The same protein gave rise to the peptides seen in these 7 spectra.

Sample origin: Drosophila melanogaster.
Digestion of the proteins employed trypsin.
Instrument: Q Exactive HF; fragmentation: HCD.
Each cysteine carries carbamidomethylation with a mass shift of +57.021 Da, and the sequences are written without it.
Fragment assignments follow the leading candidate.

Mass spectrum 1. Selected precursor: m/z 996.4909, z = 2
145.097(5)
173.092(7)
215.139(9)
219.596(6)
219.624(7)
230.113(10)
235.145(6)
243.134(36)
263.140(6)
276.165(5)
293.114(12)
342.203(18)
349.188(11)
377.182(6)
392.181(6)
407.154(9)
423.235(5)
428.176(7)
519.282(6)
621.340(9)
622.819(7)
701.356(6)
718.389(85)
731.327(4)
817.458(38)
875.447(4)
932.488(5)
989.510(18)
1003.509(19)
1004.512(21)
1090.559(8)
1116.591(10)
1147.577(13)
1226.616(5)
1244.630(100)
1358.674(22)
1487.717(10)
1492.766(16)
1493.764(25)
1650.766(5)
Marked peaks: 276.165 [y2], 423.235 [y3], 621.340 [y5], 718.389 [y6], 817.458 [y7], 932.488 [y8], 989.510 [y9], 1090.559 [y10], 1147.577 [y11], 1244.630 [y12], 622.819 [y12(2+)], 1358.674 [y13], 1487.717 [y14], 1650.766 [y15], 243.134 [b2], 342.203 [b3], 1226.616 [y12-18], 731.327 [b6-17], 215.139 [a2], 235.145 [VY-28 internal], 263.140 [VY internal], 293.114 [YE internal], 392.181 [EVY internal], 407.154 [YEN internal], 428.176 [PGTGD internal]
Sequences that fit: {"LEVYENPGTGDVPPTFTR": "99%"}

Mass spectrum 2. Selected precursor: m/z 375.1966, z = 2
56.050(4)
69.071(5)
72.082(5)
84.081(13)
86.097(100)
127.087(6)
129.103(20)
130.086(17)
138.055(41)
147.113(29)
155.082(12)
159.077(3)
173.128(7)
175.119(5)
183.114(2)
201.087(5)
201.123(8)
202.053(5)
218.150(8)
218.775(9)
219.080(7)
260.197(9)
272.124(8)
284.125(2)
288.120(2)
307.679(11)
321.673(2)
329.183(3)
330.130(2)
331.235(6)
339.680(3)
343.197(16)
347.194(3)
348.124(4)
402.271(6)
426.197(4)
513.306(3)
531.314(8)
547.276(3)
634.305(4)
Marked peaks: 147.113 [y1], 260.197 [y2], 331.235 [y3], 402.271 [y4], 531.314 [y5], 339.680 [y6(2+)], 219.080 [b2], 348.124 [b3], 129.103 [y1-18], 130.086 [y1-17], 513.306 [y5-18], 307.679 [y6-64(2+)], 155.082 [b2-64], 284.125 [b3-64], 426.197 [b5-64], 343.197 [precursor-64(2+)], 201.087 [EA internal], 272.124 [EAA internal], 84.081 [K-17 immonium], 86.097 [L/I immonium]
Sequences that fit: {"AM[+15.9949]EAALK": "99%"}

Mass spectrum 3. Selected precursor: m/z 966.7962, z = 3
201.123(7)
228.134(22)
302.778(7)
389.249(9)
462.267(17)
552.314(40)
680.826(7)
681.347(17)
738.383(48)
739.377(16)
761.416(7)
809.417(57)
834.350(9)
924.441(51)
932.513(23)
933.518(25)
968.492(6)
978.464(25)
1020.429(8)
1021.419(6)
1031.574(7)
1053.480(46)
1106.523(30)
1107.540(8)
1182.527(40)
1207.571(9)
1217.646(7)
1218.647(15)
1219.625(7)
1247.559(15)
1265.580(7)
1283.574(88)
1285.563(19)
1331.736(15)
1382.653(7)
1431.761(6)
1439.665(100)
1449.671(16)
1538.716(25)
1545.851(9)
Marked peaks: 389.249 [y3], 552.314 [y4], 681.347 [y5], 738.383 [y6], 809.417 [y7], 924.441 [y8], 1053.480 [y9], 1182.527 [y10], 1283.574 [y11], 1382.653 [y12], 1439.665 [y13], 1538.716 [y14], 834.350 [b8], 1020.429 [b9], 1247.559 [b11], 1265.580 [y11-18], 201.123 [VT internal], 228.134 [LN internal]
Sequences that fit: {"MSMQDGIAWLNLVGVTEEDAGEYTLR": "99%"}

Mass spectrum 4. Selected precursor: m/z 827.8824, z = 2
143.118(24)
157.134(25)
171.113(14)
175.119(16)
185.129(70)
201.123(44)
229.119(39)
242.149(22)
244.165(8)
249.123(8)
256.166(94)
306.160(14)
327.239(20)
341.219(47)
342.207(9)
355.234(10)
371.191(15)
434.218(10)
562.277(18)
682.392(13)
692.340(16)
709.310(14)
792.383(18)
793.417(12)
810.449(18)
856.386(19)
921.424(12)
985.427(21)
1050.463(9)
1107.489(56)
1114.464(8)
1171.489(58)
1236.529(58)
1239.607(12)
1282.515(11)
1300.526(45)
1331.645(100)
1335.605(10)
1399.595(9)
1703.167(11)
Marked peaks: 175.119 [y1], 306.160 [y2], 434.218 [y3], 562.277 [y4], 709.310 [y5], 856.386 [y6], 985.427 [y7], 1114.464 [y8], 1171.489 [y9], 1300.526 [y10], 1399.595 [y11], 185.129 [b2], 256.166 [b3], 355.234 [b4], 792.383 [y6-64], 921.424 [y7-64], 1050.463 [y8-64], 1107.489 [y9-64], 1236.529 [y10-64], 1282.515 [y10-18], 1335.605 [y11-64], 157.134 [a2], 327.239 [a4], 143.118 [AV-28 internal], 171.113 [AV internal], 201.123 [VE-28 internal], 229.119 [VE internal], 242.149 [AAV internal], 371.191 [AAVE internal]
Sequences that fit: {"IAAVEGEEFM[+15.9949]QQMR": "99%"}

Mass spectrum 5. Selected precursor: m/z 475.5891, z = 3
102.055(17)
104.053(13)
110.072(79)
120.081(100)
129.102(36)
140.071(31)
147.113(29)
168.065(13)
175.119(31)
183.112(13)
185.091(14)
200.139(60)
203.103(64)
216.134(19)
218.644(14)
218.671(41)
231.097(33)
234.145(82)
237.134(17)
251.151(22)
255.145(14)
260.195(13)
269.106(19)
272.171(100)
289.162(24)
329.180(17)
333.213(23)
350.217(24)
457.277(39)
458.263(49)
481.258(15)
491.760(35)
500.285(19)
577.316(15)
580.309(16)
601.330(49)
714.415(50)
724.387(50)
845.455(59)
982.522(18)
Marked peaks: 175.119 [y1], 272.171 [y2], 500.285 [y4], 601.330 [y5], 714.415 [y6], 845.455 [y7], 982.522 [y8], 491.760 [y8(2+)], 231.097 [b2], 580.309 [b5], 255.145 [y2-17], 203.103 [a2], 237.134 [VH internal], 269.106 [HM internal], 350.217 [IVH internal], 481.258 [IVHM internal], 102.055 [E immonium], 104.053 [M immonium], 110.072 [H immonium]
Sequences that fit: {"TEIVHMITVEPR": "99%"}

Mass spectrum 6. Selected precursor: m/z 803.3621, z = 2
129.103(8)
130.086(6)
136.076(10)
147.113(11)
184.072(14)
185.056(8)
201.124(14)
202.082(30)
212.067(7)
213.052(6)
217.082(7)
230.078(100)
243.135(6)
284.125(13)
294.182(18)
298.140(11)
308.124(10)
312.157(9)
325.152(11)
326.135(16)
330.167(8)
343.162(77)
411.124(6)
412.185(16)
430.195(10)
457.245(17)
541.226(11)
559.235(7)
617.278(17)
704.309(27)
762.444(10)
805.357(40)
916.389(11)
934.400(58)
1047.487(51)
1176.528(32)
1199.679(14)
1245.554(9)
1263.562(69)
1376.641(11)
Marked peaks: 147.113 [y1], 294.182 [y2], 457.245 [y3], 617.278 [y4], 704.309 [y5], 805.357 [y6], 934.400 [y7], 1047.487 [y8], 1176.528 [y9], 1263.562 [y10], 1376.641 [y11], 230.078 [b2], 343.162 [b3], 430.195 [b4], 559.235 [b5], 129.103 [y1-18], 130.086 [y1-17], 916.389 [y7-18], 1245.554 [y10-18], 212.067 [b2-18], 213.052 [b2-17], 325.152 [b3-18], 326.135 [b3-17], 412.185 [b4-18], 541.226 [b5-18], 202.082 [a2], 201.124 [LS internal], 217.082 [SE internal], 243.135 [EI internal], 312.157 [LSE-18 internal], 330.167 [LSE internal], 136.076 [Y immonium]
Sequences that fit: {"NDLSEIETSCYFK": "99%"}

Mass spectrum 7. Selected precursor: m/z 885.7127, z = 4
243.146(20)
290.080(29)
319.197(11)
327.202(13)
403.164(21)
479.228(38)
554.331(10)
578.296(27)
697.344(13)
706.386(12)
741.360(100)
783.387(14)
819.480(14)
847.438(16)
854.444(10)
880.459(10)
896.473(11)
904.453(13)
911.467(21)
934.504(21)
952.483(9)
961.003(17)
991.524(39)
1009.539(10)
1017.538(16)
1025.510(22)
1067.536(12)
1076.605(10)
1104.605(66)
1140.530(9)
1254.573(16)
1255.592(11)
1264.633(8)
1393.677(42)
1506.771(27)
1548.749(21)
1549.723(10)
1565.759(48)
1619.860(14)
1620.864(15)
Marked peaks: 319.197 [y3], 479.228 [y4], 578.296 [y5], 741.360 [y6], 854.444 [y7], 911.467 [y8], 1025.510 [y9], 1140.530 [y10], 1254.573 [y11], 1565.759 [y14], 783.387 [y14(2+)], 847.438 [y15(2+)], 904.453 [y16(2+)], 961.003 [y17(2+)], 1017.538 [y18(2+)], 327.202 [b3], 706.386 [b6], 819.480 [b7], 934.504 [b8], 991.524 [b9], 1104.605 [b10], 1264.633 [b11], 1393.677 [b12], 697.344 [b12(2+)], 1506.771 [b13], 1619.860 [b14], 1548.749 [y14-17], 952.483 [y17-17(2+)], 1076.605 [a10], 243.146 [NK internal], 290.080 [CE internal], 403.164 [ICE internal], 1620.864 [b14 13C]
Sequences that fit: {"VVQIEHLDGICELIINKPTINDNGIYVCTAK": "99%"}

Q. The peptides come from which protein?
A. Stretchin-Mlck, isoform R (Strn-Mlck, A1ZA73).